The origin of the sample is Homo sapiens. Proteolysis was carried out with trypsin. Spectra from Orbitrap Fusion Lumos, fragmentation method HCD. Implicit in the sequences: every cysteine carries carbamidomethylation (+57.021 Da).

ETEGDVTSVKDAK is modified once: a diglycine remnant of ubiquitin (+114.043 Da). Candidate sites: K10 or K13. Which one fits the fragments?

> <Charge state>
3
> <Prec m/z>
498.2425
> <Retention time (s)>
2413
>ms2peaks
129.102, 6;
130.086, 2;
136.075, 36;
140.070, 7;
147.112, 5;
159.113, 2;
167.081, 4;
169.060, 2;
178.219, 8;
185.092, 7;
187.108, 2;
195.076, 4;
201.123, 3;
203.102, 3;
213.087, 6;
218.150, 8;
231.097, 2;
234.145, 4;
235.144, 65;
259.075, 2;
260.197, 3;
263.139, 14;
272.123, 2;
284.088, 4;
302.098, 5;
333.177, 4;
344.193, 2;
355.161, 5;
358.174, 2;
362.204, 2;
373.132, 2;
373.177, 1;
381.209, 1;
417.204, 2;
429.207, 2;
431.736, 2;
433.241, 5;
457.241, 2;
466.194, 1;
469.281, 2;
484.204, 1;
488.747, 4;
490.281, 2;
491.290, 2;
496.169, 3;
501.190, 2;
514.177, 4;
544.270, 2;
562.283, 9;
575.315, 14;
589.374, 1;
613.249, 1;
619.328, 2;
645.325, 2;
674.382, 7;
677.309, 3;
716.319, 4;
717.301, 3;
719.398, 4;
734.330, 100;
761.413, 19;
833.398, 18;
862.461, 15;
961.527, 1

ion(s): y1 at 147.112, y2 at 218.150 and y3 at 333.177 | fits: K10 | does not fit: K13. The site is K10, that is, ETEGDVTSVK(+114.04)DAK.

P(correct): 99%
Assigned peaks: {"761.413": "y6", "862.461": "y7", "575.315": "y4", "218.150": "y2", "674.382": "y5", "129.102": "y1-H2O", "213.087": "b2-H2O", "147.112": "y1", "302.098": "internal EGD", "514.177": "b5-H2O", "333.177": "y3", "284.088": "internal EGD-H2O", "203.102": "a2", "201.123": "y2-NH3", "544.270": "internal SVK(+114.04)D", "231.097": "b2", "457.241": "internal VK(+114.04)D", "130.086": "y1-NH3", "429.207": "internal K(+114.04)DA", "272.123": "internal GDV", "431.736": "y7++", "381.209": "y6++", "961.527": "y8", "613.249": "b6-H2O"}